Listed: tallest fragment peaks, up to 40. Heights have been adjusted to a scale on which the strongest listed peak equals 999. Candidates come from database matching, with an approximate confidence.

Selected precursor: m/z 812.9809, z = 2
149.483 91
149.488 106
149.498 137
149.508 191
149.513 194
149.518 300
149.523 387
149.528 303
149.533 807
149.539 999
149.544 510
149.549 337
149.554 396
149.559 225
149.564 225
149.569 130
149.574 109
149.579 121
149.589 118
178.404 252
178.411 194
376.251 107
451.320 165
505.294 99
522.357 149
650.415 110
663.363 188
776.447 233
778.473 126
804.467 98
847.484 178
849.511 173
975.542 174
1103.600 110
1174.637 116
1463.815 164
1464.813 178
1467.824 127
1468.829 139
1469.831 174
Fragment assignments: {"451.32": "y1 +K(+304.21)", "522.36": "y2 +A", "650.42": "y3 +Q", "778.47": "y4 +Q", "849.51": "y5 +A", "376.25": "b1 +(+304.21)-A", "505.29": "b2 +E", "663.36": "b4 +SA", "776.45": "b5 +L", "847.48": "b6 +A", "975.54": "b7 +Q", "1103.60": "b8 +Q", "1174.64": "b9 +A", "804.47": "p-NH3++"}
Peptide candidates:
1. (+304.21)-AESALAQQAK(+304.21) (prob. 0.99)
Modified residues: a TMTpro tag on the N-terminus and a TMTpro tag on K10; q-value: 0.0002; Source protein: Kinesin-like protein KIF2C (KIF2C, Q99661); Organism: Homo sapiens; Precursor neutral mass: 1623.947 Da

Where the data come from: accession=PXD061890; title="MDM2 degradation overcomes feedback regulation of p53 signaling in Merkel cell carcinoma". The sample comes from Homo sapiens. enzyme=trypsin. Data were collected with HCD fragmentation on Orbitrap Fusion Lumos.